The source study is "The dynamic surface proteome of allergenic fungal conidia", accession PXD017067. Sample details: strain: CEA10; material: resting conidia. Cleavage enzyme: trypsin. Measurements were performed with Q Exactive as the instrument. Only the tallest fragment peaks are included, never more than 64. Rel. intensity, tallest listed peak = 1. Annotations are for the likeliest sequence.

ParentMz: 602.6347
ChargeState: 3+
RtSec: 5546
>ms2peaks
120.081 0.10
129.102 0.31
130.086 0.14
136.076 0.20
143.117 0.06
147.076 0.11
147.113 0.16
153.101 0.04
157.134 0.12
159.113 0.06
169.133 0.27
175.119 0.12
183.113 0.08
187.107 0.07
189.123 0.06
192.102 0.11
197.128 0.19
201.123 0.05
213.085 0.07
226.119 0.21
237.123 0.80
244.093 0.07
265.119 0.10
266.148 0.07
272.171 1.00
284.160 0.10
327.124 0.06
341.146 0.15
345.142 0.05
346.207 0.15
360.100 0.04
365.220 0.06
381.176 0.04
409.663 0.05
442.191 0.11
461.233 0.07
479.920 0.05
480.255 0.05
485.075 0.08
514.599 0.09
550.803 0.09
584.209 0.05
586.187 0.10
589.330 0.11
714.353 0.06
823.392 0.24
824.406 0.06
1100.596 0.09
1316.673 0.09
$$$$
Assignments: 147.113 -> y1, 346.207 -> y3, 461.233 -> y4, 589.330 -> y5, 1100.596 -> y10, 550.803 -> y10(2+), 1316.673 -> y12, 514.599 -> y14(3+), 265.119 -> b2, 129.102 -> y1-18, 130.086 -> y1-17, 714.353 -> y13-17(2+), 237.123 -> a2, 341.146 -> PQD internal, 345.142 -> QDT internal, 442.191 -> PQDT internal, 136.076 -> imm. Y
Proposed peptide: TYPQDTPDSVIKDAQK (probable)
Monoisotopic mass: 1804.8843 Da
Share of listed intensity explained: 42%
Cleavages seen: 7 of 15
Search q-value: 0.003
Observed mass: 1804.882 Da